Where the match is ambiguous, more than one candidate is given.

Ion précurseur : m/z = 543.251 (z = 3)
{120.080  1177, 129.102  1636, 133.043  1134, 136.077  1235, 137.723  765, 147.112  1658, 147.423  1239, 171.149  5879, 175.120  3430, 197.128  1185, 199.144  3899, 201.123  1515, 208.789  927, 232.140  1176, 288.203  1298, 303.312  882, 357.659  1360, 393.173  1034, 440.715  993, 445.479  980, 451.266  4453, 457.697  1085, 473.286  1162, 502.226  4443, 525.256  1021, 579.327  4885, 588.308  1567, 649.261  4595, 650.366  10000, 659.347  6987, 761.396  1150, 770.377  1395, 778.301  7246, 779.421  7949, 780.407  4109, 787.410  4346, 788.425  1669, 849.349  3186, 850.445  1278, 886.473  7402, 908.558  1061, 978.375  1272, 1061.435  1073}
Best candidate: TREDM[Oxidation]EAEAQYLR (prob. 0.99)
Mods: oxidation on M5; Elemental formula: C66H106N20O26S; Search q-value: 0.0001; Taxon: Trichoplusia ni; Order not shown by the fragments: T1-D4
Peak annotations: 136.077 imm Y, 175.120 y1, 288.203 y2, 451.266 y3, 502.226 b4, 579.327 y4, 649.261 b5, 650.366 y5, 761.396 y6-H2O, 778.301 b6, 849.349 b7, 850.445 y7, 978.375 b8

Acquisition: The study covers Spodoptera frugiperda and Trichoplusia ni. The protease here was trypsin. Where isotope peaks gave a fragment's charge, it was converted to its singly charged m/z.